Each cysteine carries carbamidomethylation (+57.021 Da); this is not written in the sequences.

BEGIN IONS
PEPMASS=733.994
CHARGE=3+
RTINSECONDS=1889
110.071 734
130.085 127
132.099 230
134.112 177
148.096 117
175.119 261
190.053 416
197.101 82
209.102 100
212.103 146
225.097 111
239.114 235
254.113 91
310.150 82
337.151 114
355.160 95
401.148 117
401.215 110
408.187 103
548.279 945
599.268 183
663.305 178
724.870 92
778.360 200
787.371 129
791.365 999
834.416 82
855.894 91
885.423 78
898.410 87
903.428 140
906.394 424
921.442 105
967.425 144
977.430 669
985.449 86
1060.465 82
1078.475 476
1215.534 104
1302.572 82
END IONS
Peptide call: (+42.01)-M(+15.99)QTAHTGLSHTADGADGQTSR
Posterior probability: 99%
Chemical formula: C86H138N30O36S; Theoretical neutral mass: 2198.9611 Da; Intensity explained: 83%; Cleavages seen: 12 of 20; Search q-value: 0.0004; Protein: EKC/KEOPS complex subunit Lage3 (Lage3, Q9CR70); Residues: 1-21; Protein's organism: Mus musculus
Peak assignments:
| m/z | ion |
|---|---|
| 110.071 | immonium H |
| 175.119 | y1 |
| 190.053 | b1 |
| 209.102 | internal-AH |
| 225.097 | internal-SH |
| 239.114 | internal-HT |
| 254.113 | b2-CH4SO |
| 310.150 | internal-TAH |
| 355.160 | b3-CH4SO |
| 401.148 | b3-H2O |
| 548.279 | y5 |
| 599.268 | y12-H2O++ |
| 663.305 | y6 |
| 778.360 | y16-H2O++ |
| 787.371 | y16++ |
| 791.365 | y8 |
| 834.416 | b8-CH4SO |
| 855.894 | y17++ |
| 898.410 | b8 |
| 906.394 | y9 |
| 921.442 | b9-CH4SO |
| 967.425 | b9-H2O |
| 977.430 | y10 |
| 985.449 | b9 |
| 1060.465 | y11-H2O |
| 1078.475 | y11 |
| 1215.534 | y12 |
| 1302.572 | y13 |

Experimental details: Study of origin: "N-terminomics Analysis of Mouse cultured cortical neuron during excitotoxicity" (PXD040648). Sample organism: Mus musculus. RIPA lysates, acetone precipitation, reduction/alkylation, light/heavy formaldehyde dimethylation, 1:1 mixing, trypsin digestion, polyglycerol-aldehyde negative selection of N-terminal peptides (TAILS), SDB-RPS desalting, fractionation, LC-MS/MS on LTQ-Orbitrap. The sample: strain: C57BL/6; material: primary cortical neurons (embryonic, 7 days in vitro); medium: neurobasal medium with B27; extract: N-terminal peptide enrichment (TAILS); fraction: fraction 1. The peptides come from proteins digested with trypsin. Run on LTQ Orbitrap, fragmented with HCD.